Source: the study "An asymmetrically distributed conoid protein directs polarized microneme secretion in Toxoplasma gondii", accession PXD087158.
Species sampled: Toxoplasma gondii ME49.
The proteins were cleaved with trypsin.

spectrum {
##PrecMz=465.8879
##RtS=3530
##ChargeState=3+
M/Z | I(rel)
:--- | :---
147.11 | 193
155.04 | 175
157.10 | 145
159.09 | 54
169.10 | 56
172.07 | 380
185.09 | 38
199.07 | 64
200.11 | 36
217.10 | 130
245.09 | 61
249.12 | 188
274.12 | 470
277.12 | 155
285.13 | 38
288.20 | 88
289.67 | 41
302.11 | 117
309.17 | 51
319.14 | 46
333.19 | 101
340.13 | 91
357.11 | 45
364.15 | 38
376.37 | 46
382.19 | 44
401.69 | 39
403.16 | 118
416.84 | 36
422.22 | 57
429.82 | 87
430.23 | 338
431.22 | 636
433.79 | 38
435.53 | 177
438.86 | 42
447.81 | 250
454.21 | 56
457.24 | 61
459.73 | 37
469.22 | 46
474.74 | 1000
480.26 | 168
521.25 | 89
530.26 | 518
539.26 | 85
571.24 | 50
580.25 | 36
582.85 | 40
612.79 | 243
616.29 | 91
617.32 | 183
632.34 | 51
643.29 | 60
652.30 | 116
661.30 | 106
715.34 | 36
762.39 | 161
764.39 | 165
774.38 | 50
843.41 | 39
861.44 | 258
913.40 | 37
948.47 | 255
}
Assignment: GNFESPFHFWK [99%]
Mods: none | Intensity explained: 62% | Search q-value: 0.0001 | Protein: phosphatidylserine decarboxylase (TGME49_269920, S8F4I9) | Location: 732-742 | Taxon: Toxoplasma gondii | Stretches of unproven order: G1-N2
Explained peaks: y1 = 147.11 | b2-NH3 = 155.04 | internal SP-CO = 157.10 | immonium W = 159.09 | b2 = 172.07 | internal SP = 185.09 | internal FE-CO = 249.12 | internal FE = 277.12 | internal FH = 285.13 | b3-NH3 = 302.11 | y4++ = 309.17 | b3 = 319.14 | y2 = 333.19 | internal FES = 364.15 | internal PFH = 382.19 | y6++ = 431.22 | internal SPFH = 469.22 | y7++ = 474.74 | y3 = 480.26 | y8-H2O++ = 530.26 | y8++ = 539.26 | y9++ = 612.79 | y4 = 617.32 | y10-NH3++ = 661.30 | internal PFHFW = 715.34 | y5 = 764.39 | y6 = 861.44 | y7 = 948.47